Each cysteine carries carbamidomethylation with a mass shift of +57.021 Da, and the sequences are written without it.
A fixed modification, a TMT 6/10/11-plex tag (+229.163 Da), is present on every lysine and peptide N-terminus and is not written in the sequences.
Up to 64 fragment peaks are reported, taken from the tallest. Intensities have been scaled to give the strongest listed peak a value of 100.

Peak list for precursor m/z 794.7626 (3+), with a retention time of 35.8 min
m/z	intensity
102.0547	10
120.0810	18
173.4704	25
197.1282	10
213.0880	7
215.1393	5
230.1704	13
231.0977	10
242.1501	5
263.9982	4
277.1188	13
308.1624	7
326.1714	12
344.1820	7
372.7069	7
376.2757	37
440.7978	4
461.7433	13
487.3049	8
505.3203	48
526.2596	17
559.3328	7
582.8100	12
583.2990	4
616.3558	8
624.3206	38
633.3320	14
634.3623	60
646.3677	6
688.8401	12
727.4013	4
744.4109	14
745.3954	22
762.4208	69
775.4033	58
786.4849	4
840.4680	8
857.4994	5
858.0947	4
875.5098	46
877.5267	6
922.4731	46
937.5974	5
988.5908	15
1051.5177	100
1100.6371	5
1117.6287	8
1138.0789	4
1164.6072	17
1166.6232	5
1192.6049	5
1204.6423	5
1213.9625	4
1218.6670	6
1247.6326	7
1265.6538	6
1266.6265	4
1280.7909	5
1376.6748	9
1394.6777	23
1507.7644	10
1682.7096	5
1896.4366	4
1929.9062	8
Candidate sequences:
- LSESEFELTELLQEEK	99%
Formula: C100[13C]8H174N20[15N]2O37 | Monoisotopic mass: 2381.2619 Da | Precursor error: +1.7 ppm | Matched intensity: 76% | Bonds covered: 13 of 15 | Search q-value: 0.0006 | Protein match: ADP-ribosylation factor-like protein 3 (ARL3, A8ISN6) | Position in protein: 99-114 | Protein's organism: Chlamydomonas reinhardtii | Precursor neutral mass: 2381.266 Da | Order not fixed by the main ion series: L1-E3
Fragment matches: 376.2757 y(1), 505.3203 y(2), 634.3623 y(3), 762.4208 y(4), 875.5098 y(5), 988.5908 y(6), 1117.6287 y(7), 1218.6670 y(8), 559.3328 b(3), 646.3677 b(4), 775.4033 b(5), 922.4731 b(6), 1051.5177 b(7), 1164.6072 b(8), 1265.6538 b(9), 1394.6777 b(10), 1507.7644 b(11), 487.3049 y(2)-H2O, 616.3558 y(3)-H2O, 744.4109 y(4)-H2O, 745.3954 y(4)-NH3, 372.7069 y(4)-H2O²⁺, 857.4994 y(5)-H2O, 1247.6326 b(9)-H2O, 1376.6748 b(10)-H2O, 197.1282 internal-LT-H2O, 213.0880 internal-TE-H2O, 215.1393 internal-LT, 231.0977 internal-TE, 242.1501 internal-LQ, 277.1188 internal-EF, 326.1714 internal-ELT-H2O, 344.1820 internal-ELT, 102.0547 immonium E, 120.0810 immonium F, 230.1704 cleaved tag

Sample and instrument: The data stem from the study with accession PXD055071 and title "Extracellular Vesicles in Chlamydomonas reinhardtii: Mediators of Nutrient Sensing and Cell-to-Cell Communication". The sample material stems from Chlamydomonas reinhardtii. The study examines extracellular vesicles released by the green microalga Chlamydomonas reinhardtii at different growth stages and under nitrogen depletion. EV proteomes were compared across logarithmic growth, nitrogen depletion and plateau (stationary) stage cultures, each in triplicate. Experimental condition: material: extracellular vesicles from culture medium. Proteolytic enzyme: trypsin. MS2 spectra: HCD, acquired on Orbitrap Fusion.